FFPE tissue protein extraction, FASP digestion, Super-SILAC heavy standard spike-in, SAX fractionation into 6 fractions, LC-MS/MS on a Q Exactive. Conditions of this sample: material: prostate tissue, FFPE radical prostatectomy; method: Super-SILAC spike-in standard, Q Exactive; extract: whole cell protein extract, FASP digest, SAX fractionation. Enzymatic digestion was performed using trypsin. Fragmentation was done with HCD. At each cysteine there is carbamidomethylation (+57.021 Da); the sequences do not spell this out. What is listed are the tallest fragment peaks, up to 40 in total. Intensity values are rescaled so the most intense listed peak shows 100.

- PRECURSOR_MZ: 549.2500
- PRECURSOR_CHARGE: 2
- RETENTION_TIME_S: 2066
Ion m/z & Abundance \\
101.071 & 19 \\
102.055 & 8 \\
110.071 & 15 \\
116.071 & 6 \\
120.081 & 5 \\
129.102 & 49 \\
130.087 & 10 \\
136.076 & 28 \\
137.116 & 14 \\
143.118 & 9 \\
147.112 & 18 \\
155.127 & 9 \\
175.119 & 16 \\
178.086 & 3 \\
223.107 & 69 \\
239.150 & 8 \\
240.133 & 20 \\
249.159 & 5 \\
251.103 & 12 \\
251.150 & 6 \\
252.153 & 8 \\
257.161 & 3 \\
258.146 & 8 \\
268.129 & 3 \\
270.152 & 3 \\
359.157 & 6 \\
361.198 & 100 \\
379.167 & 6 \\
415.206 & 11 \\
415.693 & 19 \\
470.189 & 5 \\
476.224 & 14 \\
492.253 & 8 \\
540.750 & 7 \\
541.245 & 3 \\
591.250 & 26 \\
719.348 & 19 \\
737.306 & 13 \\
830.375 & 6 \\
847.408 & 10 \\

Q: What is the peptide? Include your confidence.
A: {"SYQKN[Deamidated]DWR": "fairly high, 90%"}

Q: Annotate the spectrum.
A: y2 (361.198) | a2 (223.107) | imm Y (136.076) | y4 (591.250) | y6-NH3++ (415.693) | y5 (719.348) | imm Q (101.071) | y1 (175.119) | y3 (476.224) | b6 (737.306) | b2 (251.103) | y6-H2O++ (415.206) | y6 (847.408) | internal KN[Deamidated]D (359.157) | b3 (379.167) | y6-NH3 (830.375) | internal QK (257.161)

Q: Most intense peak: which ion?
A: The peak at m/z 361.198 is the ion y2, which here means the last 2 residues (WR), charge 1+.

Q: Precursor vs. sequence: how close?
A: Compared with the calculated m/z (549.2542), the error amounts to -7.6 ppm.

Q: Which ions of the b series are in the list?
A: b2, b3 and b6.